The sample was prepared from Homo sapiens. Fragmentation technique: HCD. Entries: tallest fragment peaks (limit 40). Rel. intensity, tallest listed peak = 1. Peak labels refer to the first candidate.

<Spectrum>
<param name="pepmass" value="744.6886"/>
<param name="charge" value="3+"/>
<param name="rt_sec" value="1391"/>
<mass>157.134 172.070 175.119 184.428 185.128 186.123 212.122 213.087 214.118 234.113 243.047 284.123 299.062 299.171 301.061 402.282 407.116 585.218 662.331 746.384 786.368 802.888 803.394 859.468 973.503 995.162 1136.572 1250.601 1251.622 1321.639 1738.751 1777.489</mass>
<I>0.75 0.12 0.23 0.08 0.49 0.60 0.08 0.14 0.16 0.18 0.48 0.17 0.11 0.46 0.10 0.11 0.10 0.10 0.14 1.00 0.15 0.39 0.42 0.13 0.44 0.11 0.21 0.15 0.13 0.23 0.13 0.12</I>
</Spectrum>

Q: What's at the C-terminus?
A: Residue: arginine (R).

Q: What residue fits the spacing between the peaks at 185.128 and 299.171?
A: Observed difference: 114.043. Matching residue: asparagine (N). Residue mass: 114.043.

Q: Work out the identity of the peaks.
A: 175.119 y1; 402.282 y3; 859.468 y7; 973.503 y8; 1136.572 y9; 1250.601 y10; 1321.639 y11; 802.888 y14++; 185.128 b2; 299.171 b3; 157.134 a2; 186.123 int NV-CO; 213.087 int DP; 214.118 int NV; 284.123 int PDA; 803.394 y14++ isotope

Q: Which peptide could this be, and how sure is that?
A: AINVDDPDAANYNDINDVKR (confidence 98%)

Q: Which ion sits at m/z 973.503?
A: m/z 973.503 is assigned as y8, that is, the last 8 residues (NDINDVKR), charge 1+.